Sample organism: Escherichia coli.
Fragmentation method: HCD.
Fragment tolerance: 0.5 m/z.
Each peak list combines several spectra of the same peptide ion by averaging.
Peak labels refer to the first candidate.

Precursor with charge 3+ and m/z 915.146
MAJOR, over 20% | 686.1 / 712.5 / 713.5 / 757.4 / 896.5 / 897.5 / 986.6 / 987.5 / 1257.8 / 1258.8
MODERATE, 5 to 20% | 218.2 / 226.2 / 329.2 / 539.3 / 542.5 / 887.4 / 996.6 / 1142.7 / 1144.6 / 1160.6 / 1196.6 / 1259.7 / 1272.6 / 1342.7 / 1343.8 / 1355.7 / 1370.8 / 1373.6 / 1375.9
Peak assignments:
218.2  y2 +AK
757.4  y7
986.6  y9 +TK
1142.7  y11 +GV
1257.8  y12 +N(+0.98)
1370.8  y13 +L
686.1  y13++
1272.6  b12
1373.6  b13 +T
329.2  y3-H2O
226.2  b2-H2O
1355.7  b13-H2O
1258.8  y12 isotope
Call: KDGDELDITGDLTLN(+0.98)GVTKPVTLEAK 0.90
PTMs: deamidation on N15
Formula: C118H199N29O45
Calculated mass: 2742.4175 Da
Matched intensity: 39%
Cleavages seen: 7 of 25
Species: Escherichia coli